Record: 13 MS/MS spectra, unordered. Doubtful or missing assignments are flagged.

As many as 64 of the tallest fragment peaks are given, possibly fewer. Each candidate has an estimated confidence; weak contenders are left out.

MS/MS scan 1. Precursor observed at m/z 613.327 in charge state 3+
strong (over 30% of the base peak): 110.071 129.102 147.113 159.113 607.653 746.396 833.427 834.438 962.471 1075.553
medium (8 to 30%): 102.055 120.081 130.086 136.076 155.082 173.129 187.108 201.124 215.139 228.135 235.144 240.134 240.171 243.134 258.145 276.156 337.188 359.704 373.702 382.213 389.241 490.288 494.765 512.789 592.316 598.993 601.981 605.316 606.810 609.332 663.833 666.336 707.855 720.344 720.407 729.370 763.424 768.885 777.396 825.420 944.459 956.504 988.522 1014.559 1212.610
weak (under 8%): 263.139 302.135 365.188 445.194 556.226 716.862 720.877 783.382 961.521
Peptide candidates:
#1 (+42.01)-KLN(+0.98)LNHLEIDDTLEK - 0.75
#2 (+42.01)-KLNLN(+0.98)HLEIDDTLEK - 0.10
Labelled peaks (top candidate):
y1-H2O: 129.102
y8: 962.471
y14^2+: 834.438
y7: 833.427
y1: 147.113
immonium H: 110.071
y9: 1075.553
prec-NH3^3+: 607.653
y6: 720.344
y2: 276.156
y2-H2O: 258.145
y1-NH3: 130.086
y4: 490.288
y5: 605.316
b11-NH3^2+: 666.336
b8-NH3^2+: 494.765
int TL: 215.139
y8-H2O: 944.459
int LN: 228.135
b5-NH3: 609.332
y11^2+: 663.833
int LE: 243.134
immonium E: 102.055
y10^2+: 606.810
y13-H2O^2+: 768.885
y14-H2O^2+: 825.420
b8-NH3: 988.522
y10: 1212.610
y3: 389.241
b6^2+: 382.213
int IDDT: 445.194

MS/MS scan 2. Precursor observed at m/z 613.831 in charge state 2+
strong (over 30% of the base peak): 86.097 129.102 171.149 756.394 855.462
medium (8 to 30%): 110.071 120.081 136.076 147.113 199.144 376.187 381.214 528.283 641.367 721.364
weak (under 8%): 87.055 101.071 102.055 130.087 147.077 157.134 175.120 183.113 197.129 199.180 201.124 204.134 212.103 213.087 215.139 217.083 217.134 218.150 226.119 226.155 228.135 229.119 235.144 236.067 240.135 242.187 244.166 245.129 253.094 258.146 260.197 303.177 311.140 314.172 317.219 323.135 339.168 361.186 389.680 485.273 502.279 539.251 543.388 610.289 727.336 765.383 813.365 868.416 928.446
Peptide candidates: unidentified

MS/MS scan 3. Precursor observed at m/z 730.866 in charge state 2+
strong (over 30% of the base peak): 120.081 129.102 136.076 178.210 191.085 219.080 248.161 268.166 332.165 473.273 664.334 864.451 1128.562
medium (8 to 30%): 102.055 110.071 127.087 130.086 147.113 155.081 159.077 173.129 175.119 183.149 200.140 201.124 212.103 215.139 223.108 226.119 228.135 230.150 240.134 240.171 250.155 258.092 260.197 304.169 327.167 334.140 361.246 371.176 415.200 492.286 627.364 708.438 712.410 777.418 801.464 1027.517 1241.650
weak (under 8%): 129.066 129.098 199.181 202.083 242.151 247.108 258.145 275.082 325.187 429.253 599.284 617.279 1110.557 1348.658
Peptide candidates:
#1 M(+15.99)AITYSIGDMLTK with an M+1 precursor - 0.99
Labelled peaks:
y1-H2O: 129.102
b3: 332.165
b2: 219.080
a2: 191.085
y10: 1128.562
immonium Y: 136.076
y8: 864.451
y2: 248.161
b3-CH4SO: 268.166
y6: 664.334
y1: 147.113
int SI-CO: 173.129
int SIG-H2O: 240.134
y9: 1027.517
y4: 492.286
y11: 1241.650
int IT: 215.139
y1-NH3: 130.086
y7: 777.418
int SI: 201.124
y2-H2O: 230.150
b2-CH4SO: 155.081
y3: 361.246
b4-H2O: 415.200
a3: 304.169
y10-H2O: 1110.557
int SIG: 258.145

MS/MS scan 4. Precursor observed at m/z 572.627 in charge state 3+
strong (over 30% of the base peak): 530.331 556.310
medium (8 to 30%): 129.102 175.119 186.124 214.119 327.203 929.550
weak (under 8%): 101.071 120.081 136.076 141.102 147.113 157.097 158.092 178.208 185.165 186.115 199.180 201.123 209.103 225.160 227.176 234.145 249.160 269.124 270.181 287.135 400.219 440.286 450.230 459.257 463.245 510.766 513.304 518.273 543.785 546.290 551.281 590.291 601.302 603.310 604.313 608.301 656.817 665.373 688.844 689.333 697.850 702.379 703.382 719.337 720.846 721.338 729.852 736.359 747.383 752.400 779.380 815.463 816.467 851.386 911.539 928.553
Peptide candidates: unidentified

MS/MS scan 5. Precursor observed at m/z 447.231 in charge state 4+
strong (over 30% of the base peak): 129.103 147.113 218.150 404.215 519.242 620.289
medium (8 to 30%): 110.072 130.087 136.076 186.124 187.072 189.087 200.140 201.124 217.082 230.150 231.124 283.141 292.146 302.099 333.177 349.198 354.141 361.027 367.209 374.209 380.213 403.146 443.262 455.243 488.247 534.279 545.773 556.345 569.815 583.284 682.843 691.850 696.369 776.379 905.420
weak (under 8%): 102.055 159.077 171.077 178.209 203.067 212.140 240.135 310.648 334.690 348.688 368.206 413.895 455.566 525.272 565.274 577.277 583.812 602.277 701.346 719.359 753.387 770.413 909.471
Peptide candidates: unassigned

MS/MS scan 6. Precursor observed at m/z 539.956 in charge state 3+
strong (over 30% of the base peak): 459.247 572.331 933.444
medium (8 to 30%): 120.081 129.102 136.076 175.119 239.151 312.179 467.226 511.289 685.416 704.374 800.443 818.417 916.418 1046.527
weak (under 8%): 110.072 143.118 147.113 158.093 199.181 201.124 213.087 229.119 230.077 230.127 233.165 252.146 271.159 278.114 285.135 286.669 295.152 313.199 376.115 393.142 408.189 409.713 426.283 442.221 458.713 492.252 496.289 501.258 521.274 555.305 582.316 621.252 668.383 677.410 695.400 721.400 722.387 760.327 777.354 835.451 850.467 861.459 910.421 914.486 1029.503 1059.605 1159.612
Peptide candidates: no reliable match

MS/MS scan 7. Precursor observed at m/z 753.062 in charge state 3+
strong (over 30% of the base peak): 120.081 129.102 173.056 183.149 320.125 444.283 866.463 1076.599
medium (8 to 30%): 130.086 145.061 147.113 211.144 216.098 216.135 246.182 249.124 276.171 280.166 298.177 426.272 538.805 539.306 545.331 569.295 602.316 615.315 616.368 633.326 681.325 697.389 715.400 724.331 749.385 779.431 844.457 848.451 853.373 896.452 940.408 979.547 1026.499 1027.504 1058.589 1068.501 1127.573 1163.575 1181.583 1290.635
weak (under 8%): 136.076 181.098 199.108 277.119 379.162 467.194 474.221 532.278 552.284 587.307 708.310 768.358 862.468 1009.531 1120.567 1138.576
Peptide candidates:
#1 (+42.01)-EFFKEESKIPLSYATPTVK with an M+1 precursor - 0.95
Labelled peaks:
y10: 1076.599
y8: 866.463
y4: 444.283
y1-H2O: 129.102
int IP-CO: 183.149
immonium F: 120.081
y9: 979.547
int IP: 211.144
y7: 779.431
y6: 616.368
y5: 545.331
int PLS: 298.177
y1: 147.113
int FK: 276.171
int PLSYAT: 633.326
y10^2+ isotope: 539.306
int SK: 216.135
int PLS-H2O: 280.166
y4-H2O: 426.272
y10^2+: 538.805
y2: 246.182
y8-H2O: 848.451
y1-NH3: 130.086
y10-H2O: 1058.589
immonium Y: 136.076
int KEES: 474.221
int TP-H2O: 181.098
int PLSYA: 532.278
int FFKE: 552.284
int TP: 199.108

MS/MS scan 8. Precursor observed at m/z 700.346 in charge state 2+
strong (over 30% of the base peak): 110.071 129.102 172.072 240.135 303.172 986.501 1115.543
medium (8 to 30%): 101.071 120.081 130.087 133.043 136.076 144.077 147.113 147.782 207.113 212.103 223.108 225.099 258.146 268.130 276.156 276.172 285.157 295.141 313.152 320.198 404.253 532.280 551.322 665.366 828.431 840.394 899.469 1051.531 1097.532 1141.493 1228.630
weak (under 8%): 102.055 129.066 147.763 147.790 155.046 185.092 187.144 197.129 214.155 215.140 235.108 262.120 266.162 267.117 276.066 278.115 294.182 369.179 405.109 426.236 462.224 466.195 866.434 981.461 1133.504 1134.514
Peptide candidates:
#1 (+42.01)-QIESAYNFKEK with an M+1 precursor - 0.70
#2 (+42.01)-Q(+0.98)IESAYNFKEK - 0.20
Labelled peaks (top candidate):
y1-H2O: 129.102
y8: 986.501
y9: 1115.543
y10: 1228.630
y6: 828.431
y2-H2O: 258.146
y4: 551.322
y2: 276.156
y7: 899.469
y5: 665.366
y1: 147.113
immonium Y: 136.076
y3: 404.253
immonium Q: 101.071
immonium F: 120.081
y9-H2O: 1097.532
y1-NH3: 130.087
immonium E: 102.055

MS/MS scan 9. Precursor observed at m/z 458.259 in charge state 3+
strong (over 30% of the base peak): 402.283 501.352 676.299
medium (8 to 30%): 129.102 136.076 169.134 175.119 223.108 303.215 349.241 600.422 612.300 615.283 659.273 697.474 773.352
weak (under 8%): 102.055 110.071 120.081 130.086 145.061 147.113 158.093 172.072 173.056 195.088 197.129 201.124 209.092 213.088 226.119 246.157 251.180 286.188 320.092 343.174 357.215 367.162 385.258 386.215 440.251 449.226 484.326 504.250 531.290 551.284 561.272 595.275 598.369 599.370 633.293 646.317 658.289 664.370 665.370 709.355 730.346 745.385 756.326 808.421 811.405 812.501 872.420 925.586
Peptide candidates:
#1 (+42.01)-EM(+15.99)KLDPVVVKR with an M+1 precursor - 0.90
Labelled peaks:
y4: 501.352
y3: 402.283
y6^2+: 349.241
y1: 175.119
y6: 697.474
y5: 600.422
y2: 303.215
int PV-CO: 169.134
int PV: 197.129
y4^2+: 251.180
immonium E: 102.055
int M(+15.99)KLD: 504.250
y7: 812.501
y2-NH3: 286.188
int KLD: 357.215
y4-NH3: 484.326
y8: 925.586
int DP: 213.088
y1-NH3: 158.093
y3-NH3: 385.258

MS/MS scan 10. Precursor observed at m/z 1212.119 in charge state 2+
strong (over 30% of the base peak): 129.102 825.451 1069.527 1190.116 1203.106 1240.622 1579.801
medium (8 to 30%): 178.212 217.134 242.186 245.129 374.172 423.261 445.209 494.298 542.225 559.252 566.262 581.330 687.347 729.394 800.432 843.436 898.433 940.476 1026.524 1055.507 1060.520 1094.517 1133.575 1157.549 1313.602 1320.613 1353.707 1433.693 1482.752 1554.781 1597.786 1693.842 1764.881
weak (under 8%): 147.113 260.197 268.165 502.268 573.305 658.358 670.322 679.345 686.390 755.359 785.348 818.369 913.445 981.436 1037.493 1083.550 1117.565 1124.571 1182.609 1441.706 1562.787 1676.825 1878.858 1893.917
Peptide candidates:
#1 (+42.01)-LKPFEANPELGKDDPFSAYIK with an M+2 precursor - 0.95
Labelled peaks:
y7: 825.451
y14: 1579.801
y19^2+: 1069.527
y1-H2O: 129.102
y11: 1240.622
y20^2+: 1133.575
int PFEAN: 559.252
b15: 1693.842
int PFE: 374.172
int PFEA: 445.209
y16: 1764.881
y8: 940.476
y12: 1353.707
y19-H2O^2+: 1060.520
y3: 423.261
y2-H2O: 242.186
y5: 581.330
y9: 1055.507
int PF: 245.129
int PF-CO: 217.134
y13: 1482.752
int PFSAY: 566.262
y4: 494.298
y17: 1893.917
y14-NH3: 1562.787
y2: 260.197
b15-NH3: 1676.825
int PFSAYI: 679.345
y1: 147.113
y20-H2O^2+: 1124.571
y9-H2O: 1037.493
int KPFE: 502.268

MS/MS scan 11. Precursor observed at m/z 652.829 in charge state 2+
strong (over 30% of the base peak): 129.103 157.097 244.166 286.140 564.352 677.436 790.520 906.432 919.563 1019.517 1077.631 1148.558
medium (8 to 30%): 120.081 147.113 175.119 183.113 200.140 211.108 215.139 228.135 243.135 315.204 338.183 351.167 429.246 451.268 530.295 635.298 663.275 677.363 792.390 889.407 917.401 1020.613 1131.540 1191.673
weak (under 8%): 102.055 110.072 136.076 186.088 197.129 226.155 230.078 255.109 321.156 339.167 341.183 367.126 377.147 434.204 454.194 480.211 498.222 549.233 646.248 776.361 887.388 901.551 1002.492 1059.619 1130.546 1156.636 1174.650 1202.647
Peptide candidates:
#1 (+42.01)-IEINDFTNAPK with an M+1 precursor - 0.90
Labelled peaks:
y1-H2O: 129.103
y8: 906.432
y9: 1019.517
y2: 244.166
y10: 1148.558
y7: 792.390
y6: 677.363
y5: 530.295
y8-NH3: 889.407
immonium F: 120.081
y3: 315.204
y4: 429.246
y10-NH3: 1131.540
y1: 147.113
y10-H2O: 1130.546
y2-H2O: 226.155
y9-NH3: 1002.492
int NDF: 377.147
immonium E: 102.055
int FTNA: 434.204

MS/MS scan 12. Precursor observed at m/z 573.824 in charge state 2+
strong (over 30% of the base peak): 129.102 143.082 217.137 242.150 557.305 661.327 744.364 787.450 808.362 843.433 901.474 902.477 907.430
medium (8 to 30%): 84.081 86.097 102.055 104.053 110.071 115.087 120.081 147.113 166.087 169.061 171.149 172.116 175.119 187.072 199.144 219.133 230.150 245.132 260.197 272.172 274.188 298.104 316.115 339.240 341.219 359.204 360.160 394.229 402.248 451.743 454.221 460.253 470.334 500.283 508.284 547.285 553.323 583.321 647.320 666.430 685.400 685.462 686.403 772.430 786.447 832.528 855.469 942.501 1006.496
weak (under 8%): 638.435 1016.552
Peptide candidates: unidentified

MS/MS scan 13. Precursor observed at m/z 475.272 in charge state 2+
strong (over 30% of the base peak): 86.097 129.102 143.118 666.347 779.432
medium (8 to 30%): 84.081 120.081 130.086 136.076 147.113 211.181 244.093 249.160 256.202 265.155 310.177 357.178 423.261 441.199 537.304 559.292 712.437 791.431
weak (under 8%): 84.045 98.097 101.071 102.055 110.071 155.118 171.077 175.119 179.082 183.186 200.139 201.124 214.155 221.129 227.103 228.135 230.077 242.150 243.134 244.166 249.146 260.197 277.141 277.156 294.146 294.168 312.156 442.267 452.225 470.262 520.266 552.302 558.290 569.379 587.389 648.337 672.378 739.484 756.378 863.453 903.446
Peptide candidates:
#1 (+42.01)-KIENIYK - 0.98
Labelled peaks:
a1: 143.118
immonium L/I: 86.097
y5: 666.347
y6: 779.432
y1-H2O: 129.102
a2: 256.202
immonium Y: 136.076
y1: 147.113
int IEN: 357.178
y2: 310.177
immonium K-NH3: 84.081
int IY-CO: 249.160
y3: 423.261
y1-NH3: 130.086
y4: 537.304
int EN: 244.093
y5-H2O: 648.337
int IENI: 470.262
int IY: 277.156
int IE: 243.134
immonium E: 102.055
immonium E-H2O: 84.045
int NI-CO: 200.139
int NI: 228.135

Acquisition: The sample material stems from Borreliella burgdorferi. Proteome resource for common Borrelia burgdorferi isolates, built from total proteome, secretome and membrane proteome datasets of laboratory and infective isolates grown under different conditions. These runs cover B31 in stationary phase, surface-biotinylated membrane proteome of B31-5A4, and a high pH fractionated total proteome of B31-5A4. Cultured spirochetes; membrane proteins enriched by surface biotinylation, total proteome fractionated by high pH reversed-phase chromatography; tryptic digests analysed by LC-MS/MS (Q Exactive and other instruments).